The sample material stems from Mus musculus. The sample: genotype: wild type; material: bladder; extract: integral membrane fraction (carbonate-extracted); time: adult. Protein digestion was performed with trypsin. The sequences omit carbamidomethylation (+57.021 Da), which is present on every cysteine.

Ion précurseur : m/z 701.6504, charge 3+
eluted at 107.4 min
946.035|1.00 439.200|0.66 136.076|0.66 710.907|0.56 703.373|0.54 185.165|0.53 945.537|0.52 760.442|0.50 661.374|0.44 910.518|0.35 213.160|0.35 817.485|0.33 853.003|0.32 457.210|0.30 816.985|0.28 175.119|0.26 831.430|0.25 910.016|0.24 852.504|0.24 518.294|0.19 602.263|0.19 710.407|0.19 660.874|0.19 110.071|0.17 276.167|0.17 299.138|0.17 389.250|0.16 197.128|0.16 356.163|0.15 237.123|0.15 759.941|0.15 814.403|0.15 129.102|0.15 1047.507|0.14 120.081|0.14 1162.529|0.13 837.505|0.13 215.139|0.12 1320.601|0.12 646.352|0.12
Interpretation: (-17.03)-QMLTYYSADTDQGQELTR (0.99)
Calculated monoisotopic mass: 2101.9262 Da
Mass error: +1.5 ppm
Cleavages seen: 12 of 17
Species: Mus musculus
Precursor neutral mass: 2101.929 Da
Stretches of unproven order: Q1-L3, S7-A8, T10-D11
Peak annotations: 439.200 is b4-H2O+, 136.076 is imm Y, 703.373 is y6+, 457.210 is b4+, 175.119 is y1+, 831.430 is y7+, 518.294 is y4+, 602.263 is b5-H2O+, 276.167 is y2+, 389.250 is y3+, 356.163 is b3+, 814.403 is y7-NH3+, 1047.507 is y9+, 1162.529 is y10+, 1320.601 is y12+, 646.352 is y5+